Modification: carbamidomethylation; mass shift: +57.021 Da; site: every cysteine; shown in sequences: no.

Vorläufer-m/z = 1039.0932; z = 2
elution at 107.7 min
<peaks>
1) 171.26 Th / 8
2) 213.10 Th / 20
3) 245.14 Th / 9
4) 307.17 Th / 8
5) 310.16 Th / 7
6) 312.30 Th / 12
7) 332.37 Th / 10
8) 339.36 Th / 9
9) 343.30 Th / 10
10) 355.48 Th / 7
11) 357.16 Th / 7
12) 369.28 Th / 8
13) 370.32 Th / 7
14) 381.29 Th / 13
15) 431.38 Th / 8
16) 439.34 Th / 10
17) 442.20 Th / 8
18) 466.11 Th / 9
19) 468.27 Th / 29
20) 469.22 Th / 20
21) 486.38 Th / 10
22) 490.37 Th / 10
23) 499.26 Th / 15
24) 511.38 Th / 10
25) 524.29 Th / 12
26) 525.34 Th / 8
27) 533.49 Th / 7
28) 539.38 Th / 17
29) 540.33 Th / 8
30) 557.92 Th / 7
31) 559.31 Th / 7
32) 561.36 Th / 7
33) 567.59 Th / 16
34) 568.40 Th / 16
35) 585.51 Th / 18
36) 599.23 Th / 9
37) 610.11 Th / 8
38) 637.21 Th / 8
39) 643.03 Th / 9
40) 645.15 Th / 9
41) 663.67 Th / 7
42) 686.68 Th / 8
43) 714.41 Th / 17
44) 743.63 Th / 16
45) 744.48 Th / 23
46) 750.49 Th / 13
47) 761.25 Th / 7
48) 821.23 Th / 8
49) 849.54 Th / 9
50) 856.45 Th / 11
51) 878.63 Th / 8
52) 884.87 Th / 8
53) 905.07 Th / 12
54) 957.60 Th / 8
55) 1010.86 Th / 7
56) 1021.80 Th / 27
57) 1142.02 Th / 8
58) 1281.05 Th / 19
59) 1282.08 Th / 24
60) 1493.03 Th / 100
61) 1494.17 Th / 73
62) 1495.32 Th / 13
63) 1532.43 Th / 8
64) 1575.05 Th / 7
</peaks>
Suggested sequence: VGVETVPDPTLLLPTDAIVK 0.90
Formula: C95H161N21O30
Error: +0.0 ppm
Species: Deinococcus radiodurans
Measured neutral mass: 2076.172 Da
Order not shown by the fragments: V1-T5, P7-D8, P9-L13, P14-K20
Peaks accounted for: 486.38 b5, 567.59 b6-H2O, 585.51 b6, 743.63 y7, 1281.05 y12, 1493.03 y14, 1494.17 y14 13C, 1575.05 y15-NH3

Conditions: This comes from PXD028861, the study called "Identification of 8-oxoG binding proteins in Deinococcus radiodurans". Sampled organism(s): Deinococcus radiodurans R1 = ATCC 13939 = DSM 20539. The sample: strain: R1 (ATCC 13939); material: whole-cell lysate; genotype: wild type; treatment: 8-oxoG-modified RNA bait; medium: TGY; time: harvested at OD600 0.8; extract: RNA affinity pull-down eluate. Proteolysis: trypsin. Precursors were fragmented using HCD. Fragment m/z values are accurate only to about 0.5.